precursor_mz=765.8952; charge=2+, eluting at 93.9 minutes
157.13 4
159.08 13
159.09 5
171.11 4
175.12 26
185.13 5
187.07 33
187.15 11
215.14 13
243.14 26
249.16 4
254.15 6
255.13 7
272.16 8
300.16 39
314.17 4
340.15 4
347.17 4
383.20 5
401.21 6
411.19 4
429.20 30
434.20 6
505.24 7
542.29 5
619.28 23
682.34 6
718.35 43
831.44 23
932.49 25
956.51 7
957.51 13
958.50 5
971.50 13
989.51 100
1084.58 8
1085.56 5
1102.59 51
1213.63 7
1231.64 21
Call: DALELGTIVNASGDR
Estimated confidence: 0.99
Close rivals: n/a
Mods: none
Chemical formula: C63H107N19O25
Calculated mass: 1529.7686 Da
Matched intensity: 91%
Bond coverage: 12 of 14
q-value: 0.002
Termini: one end was not made by the enzyme
Stretches of unproven order: D1-A2, G13-D14
Labelled peaks: 175.12 y1 | 347.17 y3 | 434.20 y4 | 505.24 y5 | 619.28 y6 | 718.35 y7 | 831.44 y8 | 932.49 y9 | 989.51 y10 | 1102.59 y11 | 1231.64 y12 | 187.07 b2 | 300.16 b3 | 429.20 b4 | 542.29 b5 | 971.50 y10-H2O | 1084.58 y11-H2O | 1085.56 y11-NH3 | 1213.63 y12-H2O | 411.19 b4-H2O | 682.34 b7-H2O | 159.08 a2 | 272.16 a3 | 401.21 a4 | 157.13 int AL-CO | 171.11 int LG | 185.13 int AL | 187.15 int TI-CO | 215.14 int TI | 243.14 int LE | 314.17 int ALE

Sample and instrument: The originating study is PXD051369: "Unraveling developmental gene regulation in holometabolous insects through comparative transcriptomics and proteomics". Sample species: Bombyx mori. Sample conditions: material: whole animal; time: egg, freshly laid (white); stage: egg. The peptides result from digestion with trypsin. Recorded with HCD fragmentation (instrument: Orbitrap Exploris 480).